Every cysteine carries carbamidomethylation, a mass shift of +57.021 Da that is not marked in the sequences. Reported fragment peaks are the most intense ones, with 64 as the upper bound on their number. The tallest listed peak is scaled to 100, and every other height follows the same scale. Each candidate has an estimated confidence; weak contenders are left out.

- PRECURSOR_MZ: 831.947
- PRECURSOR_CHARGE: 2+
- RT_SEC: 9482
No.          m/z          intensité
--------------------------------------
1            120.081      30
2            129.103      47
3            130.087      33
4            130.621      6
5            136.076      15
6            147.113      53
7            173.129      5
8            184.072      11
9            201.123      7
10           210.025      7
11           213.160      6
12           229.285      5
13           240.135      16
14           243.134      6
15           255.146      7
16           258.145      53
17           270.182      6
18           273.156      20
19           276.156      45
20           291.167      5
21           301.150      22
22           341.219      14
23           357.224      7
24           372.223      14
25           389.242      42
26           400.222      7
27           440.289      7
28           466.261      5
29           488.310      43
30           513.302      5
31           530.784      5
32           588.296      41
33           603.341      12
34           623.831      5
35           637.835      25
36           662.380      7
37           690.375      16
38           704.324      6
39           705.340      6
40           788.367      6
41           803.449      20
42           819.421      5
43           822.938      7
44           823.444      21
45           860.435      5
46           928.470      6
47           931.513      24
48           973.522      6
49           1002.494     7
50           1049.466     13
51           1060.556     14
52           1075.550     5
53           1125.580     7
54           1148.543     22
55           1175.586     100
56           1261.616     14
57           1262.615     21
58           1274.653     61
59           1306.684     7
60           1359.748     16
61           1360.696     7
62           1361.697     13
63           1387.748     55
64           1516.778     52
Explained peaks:
  1175.59 b9
  1274.65 b10
  1387.75 b11
  258.15 y2-H2O
  147.11 y1
  1516.78 b12
  129.10 y1-H2O
  276.16 y2
  488.31 y4
  389.24 y3
  588.30 b9++
  130.09 y1-NH3
  120.08 imm. F
  637.84 b10++
  931.51 b7
  823.44 prec-NH3++
  803.45 b6
  1359.75 a11
  690.38 b5
  1060.56 b8
  603.34 y5
  1306.68 y10
  357.22 b3
  822.94 prec-H2O++
  201.12 b2
  662.38 a5
  213.16 internal VL
  243.13 internal LE
  973.52 y8
  173.13 a2
  530.78 b8++
  860.44 y7
  466.26 b7++
Call: SLRWFLQEDVLEK
How sure: 99%
Modified residues: none
Chemical formula: C77H119N19O22
Explained intensity: 74%
Bonds covered: 10 of 12
Protein: Arylacetamide deacetylase (Aadac, Q99PG0)
Organism: Mus musculus
Observed mass: 1661.879 Da
Order taken from the database: S1-L2, W4-F5

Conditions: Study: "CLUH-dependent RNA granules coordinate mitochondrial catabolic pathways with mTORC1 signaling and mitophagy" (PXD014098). Material from Mus musculus was analysed. Sample conditions: material: primary hepatocytes; genotype: liver-specific Cluh knockout. Digestion of the proteins employed trypsin. Instrument: Q Exactive (fragmentation by HCD).